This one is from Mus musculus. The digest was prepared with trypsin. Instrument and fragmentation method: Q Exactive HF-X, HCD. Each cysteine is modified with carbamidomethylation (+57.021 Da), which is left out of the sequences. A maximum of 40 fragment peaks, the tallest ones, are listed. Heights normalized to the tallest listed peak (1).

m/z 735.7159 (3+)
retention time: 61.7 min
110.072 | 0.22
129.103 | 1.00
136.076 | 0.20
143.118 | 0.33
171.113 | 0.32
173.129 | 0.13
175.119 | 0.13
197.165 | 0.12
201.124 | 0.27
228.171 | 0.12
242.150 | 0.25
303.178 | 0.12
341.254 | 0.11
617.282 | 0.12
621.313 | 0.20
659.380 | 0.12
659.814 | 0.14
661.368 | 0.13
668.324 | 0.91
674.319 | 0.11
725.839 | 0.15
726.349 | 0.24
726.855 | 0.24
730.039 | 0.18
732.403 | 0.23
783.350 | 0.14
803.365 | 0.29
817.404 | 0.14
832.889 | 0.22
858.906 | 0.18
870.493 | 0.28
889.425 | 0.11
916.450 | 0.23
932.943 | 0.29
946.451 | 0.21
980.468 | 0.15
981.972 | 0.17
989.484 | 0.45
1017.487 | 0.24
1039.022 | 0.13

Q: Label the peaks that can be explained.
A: 668.324: y11++; 989.484: y17++; 803.365: y6; 932.943: y16++; 870.493: b8; 201.124: int(LS); 916.450: y7; 832.889: y14++; 110.072: immonium H; 730.039: p-NH3+++; 725.839: y12++; 659.814: y11-NH3++; 783.350: y13++; 175.119: y1; 1039.022: y18++; 173.129: int(LS-CO); 303.178: y2; 228.171: b2; 889.425: y15++; 341.254: b3; 674.319: y5

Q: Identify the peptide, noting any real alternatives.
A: KVLSLVDDPANHIENQEQR (confidence 99%)

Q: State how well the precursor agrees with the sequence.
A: Since the calculated m/z is 735.7135, the error works out to +3.3 ppm.

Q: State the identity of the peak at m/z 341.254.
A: You are looking at b3 at m/z 341.254, which corresponds to the first 3 residues (KVL), charge 1+.

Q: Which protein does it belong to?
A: Large ribosomal subunit protein mL37 (Mrpl37, Q921S7), residues 135 to 153.

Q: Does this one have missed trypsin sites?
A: Uncut after K1; total 1.